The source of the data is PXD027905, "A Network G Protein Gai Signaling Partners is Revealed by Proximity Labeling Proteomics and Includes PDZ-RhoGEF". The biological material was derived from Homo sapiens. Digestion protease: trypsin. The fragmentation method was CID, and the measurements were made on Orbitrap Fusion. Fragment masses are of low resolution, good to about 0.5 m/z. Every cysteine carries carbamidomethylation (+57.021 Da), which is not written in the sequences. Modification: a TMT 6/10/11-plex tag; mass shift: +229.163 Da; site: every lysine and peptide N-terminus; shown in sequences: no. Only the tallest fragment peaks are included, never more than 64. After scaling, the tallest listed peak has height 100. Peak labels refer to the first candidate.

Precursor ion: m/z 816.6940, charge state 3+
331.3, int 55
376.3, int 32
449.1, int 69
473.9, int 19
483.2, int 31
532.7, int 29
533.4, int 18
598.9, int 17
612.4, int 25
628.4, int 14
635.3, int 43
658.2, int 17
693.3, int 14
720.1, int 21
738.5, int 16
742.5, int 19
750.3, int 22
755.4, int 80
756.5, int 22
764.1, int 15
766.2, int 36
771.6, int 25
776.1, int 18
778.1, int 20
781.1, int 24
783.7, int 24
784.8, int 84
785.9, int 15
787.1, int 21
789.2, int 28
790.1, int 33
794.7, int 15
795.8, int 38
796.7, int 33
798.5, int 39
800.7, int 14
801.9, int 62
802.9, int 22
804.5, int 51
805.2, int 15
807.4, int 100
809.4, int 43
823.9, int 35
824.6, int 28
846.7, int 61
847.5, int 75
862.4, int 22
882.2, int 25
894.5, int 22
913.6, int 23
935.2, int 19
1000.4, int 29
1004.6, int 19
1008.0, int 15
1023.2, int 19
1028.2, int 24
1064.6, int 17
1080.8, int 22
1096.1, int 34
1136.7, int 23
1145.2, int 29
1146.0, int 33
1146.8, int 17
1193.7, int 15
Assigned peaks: 449.1 [y(3)]; 635.3 [y(4)]; 750.3 [y(5)]; 807.4 [y(6)]; 628.4 [y(9)++]; 742.5 [y(11)++]; 778.1 [y(12)++]; 331.3 [b(1)]; 612.4 [b(4)]; 894.5 [b(7)]; 1064.6 [b(9)]; 532.7 [b(9)++]; 1193.7 [b(10)]; 1000.4 [b(16)++]; 1080.8 [b(17)++]; 738.5 [a(6)]
Proposed peptides: {"TPPSPGQAVECCQGDWCNR": 0.99}
Explained intensity: 27% | Bonds covered: 11 of 18 | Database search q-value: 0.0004 | Source protein: Activin receptor type-1 (ACVR1, Q04771) | Organism: Homo sapiens | Observed mass: 2447.060 Da | Order not fixed by the main ion series: P2-S4, P5-Q7, C11-Q13, N18-R19